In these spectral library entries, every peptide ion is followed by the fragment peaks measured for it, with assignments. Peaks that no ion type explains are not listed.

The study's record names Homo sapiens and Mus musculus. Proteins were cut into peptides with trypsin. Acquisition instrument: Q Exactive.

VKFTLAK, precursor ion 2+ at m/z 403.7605
72.081: 42.6% "V immonium"; 84.081: 17.8% "K-NH3 immonium"; 86.097: 7.5% "L/I immonium"; 101.108: 1.0% "K immonium"; 120.081: 3.3% "F immonium"; 129.102: 100.0% "y(1)-H2O"; 130.087: 5.0% "y(1)-NH3"; 147.113: 10.3% "y(1)"
200.139: 2.0% "y(2)-H2O"; 201.123: 1.1% "y(2)-NH3"; 211.144: 1.8% "b(2)-NH3"; 215.140: 1.3% "int. TL"; 218.150: 10.7% "y(2)"; 228.170: 4.7% "b(2)"; 231.112: 2.4% "int. FT-H2O"; 249.123: 2.5% "int. FT"
286.177: 1.0% "int. TLA"; 331.234: 5.4% "y(3)"; 344.197: 5.9% "int. FTL-H2O"; 345.712: 7.7% "y(6)-NH3++"; 354.226: 12.3% "y(6)++"; 362.206: 2.7% "int. FTL"; 375.239: 1.1% "b(3)"; 432.282: 5.3% "y(4)"
561.339: 3.0% "y(5)-H2O"; 579.350: 29.7% "y(5)"; 707.444: 4.7% "y(6)"
Confidence in the match: 99%

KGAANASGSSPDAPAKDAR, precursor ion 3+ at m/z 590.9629
129.066: 4.4% "int. GA"; 169.097: 8.5% "b(2)-NH3"; 175.120: 13.8% "y(1)"; 185.092: 8.6% "int. SP"; 213.087: 38.0% "int. PD"; 246.156: 100.0% "y(2)"; 257.160: 7.9% "b(3)"; 284.125: 14.6% "int. PDA"
291.654: 6.3% "b(7)-H2O++"; 320.166: 6.1% "b(8)-H2O++"; 328.198: 4.3% "b(4)"; 329.188: 63.5% "y(6)++"; 361.184: 11.7% "y(3)"; 363.680: 10.2% "b(9)-H2O++"; 364.707: 46.6% "y(7)++"; 407.199: 8.8% "b(10)-H2O++"
412.218: 8.4% "int. PAKD"; 425.212: 6.1% "b(5)-NH3"; 470.746: 44.6% "y(9)++"; 483.255: 7.1% "int. PAKDA"; 489.280: 18.0% "y(4)"; 513.285: 8.8% "b(6)"; 514.268: 9.7% "y(10)++"; 557.775: 4.7% "y(11)++"
560.317: 22.9% "y(5)"; 600.317: 7.4% "b(7)"; 629.800: 7.5% "y(13)++"; 657.370: 93.2% "y(6)"; 726.353: 15.7% "b(9)-H2O"; 728.407: 24.2% "y(7)"; 744.361: 18.9% "b(9)"; 754.364: 8.2% "b(17)-H2O++"
757.870: 6.0% "y(16)++"; 763.371: 12.9% "b(17)++"; 812.897: 6.5% "y(18)-H2O++"; 813.385: 23.2% "b(10)-H2O"; 821.891: 6.5% "y(18)++"; 831.399: 49.9% "b(10)"; 843.431: 18.9% "y(8)"; 940.488: 37.4% "y(9)"
1043.481: 24.8% "b(12)"; 1114.523: 19.4% "b(13)"
Confidence in the match: 99%